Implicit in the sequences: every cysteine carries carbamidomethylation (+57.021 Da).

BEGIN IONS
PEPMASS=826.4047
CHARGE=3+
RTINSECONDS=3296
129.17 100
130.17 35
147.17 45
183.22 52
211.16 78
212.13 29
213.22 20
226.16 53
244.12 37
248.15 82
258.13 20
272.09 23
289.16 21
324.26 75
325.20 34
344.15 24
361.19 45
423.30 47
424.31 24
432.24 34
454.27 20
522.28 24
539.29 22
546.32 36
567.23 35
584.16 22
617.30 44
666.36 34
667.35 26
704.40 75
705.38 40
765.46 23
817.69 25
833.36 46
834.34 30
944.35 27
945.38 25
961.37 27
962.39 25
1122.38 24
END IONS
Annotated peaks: 147.17 y1+ +K, 248.15 y2+ +T, 361.19 y3+ +L, 432.24 y4+ +A, 546.32 y5+ +N, 617.30 y6+ +A, 704.40 y7+ +S, 833.36 y8+ +E, 961.37 y9+ +Q, 244.12 b2+ +DK, 454.27 b4+ +PI, 567.23 b5+ +I, 666.36 b6+ +V, 765.46 b7+ +V, 344.15 y3-NH3+, 944.35 y9-NH3+, 539.29 a5+, 705.38 y7+ iso1, 834.34 y8+ iso1
What it could be: {"DKPIIVVDGSGM[+15.9949]QCQESANALTK": "99%"}
Calculated mass: 2476.1938 Da
Error: -0.6 ppm
Matched intensity: 48%
Cleavages seen: 14 of 22
Neutral mass: 2476.192 Da
Residues the ladder does not order: D1-K2, P3-I4, D8-C14

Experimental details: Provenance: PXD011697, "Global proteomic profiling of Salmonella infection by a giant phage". Species of origin: Salmonella phage SPN3US. Sample details: material: cells; medium: M9CA medium with glucose. enzyme=trypsin. The measurements were made on Orbitrap Fusion Lumos. Fragment m/z values are accurate only to about 0.5.